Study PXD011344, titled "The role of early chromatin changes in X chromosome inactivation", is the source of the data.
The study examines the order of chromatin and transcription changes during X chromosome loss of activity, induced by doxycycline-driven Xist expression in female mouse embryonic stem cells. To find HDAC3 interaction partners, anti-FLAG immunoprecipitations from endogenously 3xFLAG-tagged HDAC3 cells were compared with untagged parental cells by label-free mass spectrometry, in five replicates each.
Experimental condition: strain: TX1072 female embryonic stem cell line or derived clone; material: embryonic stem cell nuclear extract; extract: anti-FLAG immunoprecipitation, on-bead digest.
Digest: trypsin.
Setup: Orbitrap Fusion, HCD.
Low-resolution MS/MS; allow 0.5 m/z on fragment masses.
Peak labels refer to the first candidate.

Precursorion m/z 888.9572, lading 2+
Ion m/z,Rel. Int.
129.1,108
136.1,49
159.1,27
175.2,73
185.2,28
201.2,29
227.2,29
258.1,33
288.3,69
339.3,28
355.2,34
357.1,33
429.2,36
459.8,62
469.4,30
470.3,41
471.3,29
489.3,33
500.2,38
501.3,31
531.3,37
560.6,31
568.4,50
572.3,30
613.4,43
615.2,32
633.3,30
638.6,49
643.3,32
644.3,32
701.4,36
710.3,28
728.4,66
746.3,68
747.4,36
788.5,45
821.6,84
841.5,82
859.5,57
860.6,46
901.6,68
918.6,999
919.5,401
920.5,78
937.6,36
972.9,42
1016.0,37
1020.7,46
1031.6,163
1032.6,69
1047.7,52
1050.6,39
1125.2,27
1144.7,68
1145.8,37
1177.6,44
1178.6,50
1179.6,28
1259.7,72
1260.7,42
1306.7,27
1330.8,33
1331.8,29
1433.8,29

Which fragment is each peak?
175.2 y1 +R; 568.4 y6; 821.6 y9 +PGV; 918.6 y10 +P; 459.8 y10++; 1031.6 y11 +L; 1144.7 y12 +L; 1259.7 y13 +D; 1330.8 y14 +A; 1433.8 y15 +C; 633.3 b8; 746.3 b9 +L; 859.5 b10 +L; 901.6 y10-NH3; 429.2 b6-H2O; 500.2 b7-H2O; 615.2 b8-H2O; 728.4 b9-H2O; 841.5 b10-H2O; 747.4 b9 M+1; 919.5 y10 M+1; 1032.6 y11 M+1; 1145.8 y12 M+1; 1260.7 y13 M+1; 1331.8 y14 M+1

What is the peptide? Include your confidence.
GSAGACADLLPPGVGPAPAR
Certainty: 99%